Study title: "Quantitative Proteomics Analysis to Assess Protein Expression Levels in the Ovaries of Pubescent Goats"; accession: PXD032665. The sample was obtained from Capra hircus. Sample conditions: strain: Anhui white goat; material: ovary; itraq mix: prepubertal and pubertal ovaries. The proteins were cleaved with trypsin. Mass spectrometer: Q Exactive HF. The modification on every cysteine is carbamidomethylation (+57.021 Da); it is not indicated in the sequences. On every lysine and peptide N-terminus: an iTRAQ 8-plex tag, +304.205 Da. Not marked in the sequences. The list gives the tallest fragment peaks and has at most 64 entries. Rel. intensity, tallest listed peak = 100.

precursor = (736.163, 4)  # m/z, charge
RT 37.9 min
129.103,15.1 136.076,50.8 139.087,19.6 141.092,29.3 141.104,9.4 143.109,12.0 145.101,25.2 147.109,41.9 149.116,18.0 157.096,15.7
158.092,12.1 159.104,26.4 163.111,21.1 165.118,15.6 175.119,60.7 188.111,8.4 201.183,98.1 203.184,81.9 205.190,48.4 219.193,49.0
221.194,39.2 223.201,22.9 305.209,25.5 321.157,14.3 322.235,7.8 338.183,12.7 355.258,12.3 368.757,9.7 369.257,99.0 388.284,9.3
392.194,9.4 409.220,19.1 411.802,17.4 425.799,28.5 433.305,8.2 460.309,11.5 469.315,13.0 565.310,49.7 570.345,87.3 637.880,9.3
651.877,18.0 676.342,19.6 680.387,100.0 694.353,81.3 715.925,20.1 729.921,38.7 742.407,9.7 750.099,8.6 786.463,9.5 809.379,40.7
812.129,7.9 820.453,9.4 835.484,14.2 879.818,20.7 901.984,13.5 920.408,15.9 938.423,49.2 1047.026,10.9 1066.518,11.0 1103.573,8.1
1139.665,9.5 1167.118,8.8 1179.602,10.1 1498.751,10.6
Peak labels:
680.387  b7++
369.257  b1++
570.345  b5++
694.353  y6
175.119  y1
136.076  Y immonium
565.310  y5
938.423  y8
809.379  y7
729.921  b8++
425.799  b2++
676.342  y6-H2O
409.220  y3
651.877  b6++
920.408  y8-H2O
157.096  int. GV
129.103  int. GV-CO
321.157  y2-NH3
901.984  y13++
469.315  b3++
338.183  y2
158.092  y1-NH3
460.309  b3-H2O++
742.407  y10++
786.463  b9++
392.194  y3-NH3
820.453  y12++
750.099  b12+++
812.129  b14+++
Match: KLSSDYGVLKEDEGVAYR (near certain)
PTMs: only the fixed ones
Molecular formula: C110[13C]21H213N32[15N]3O40
Intensity explained: 54%
Bond coverage: 16 of 17
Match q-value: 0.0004
Order not shown by the fragments: S4-D5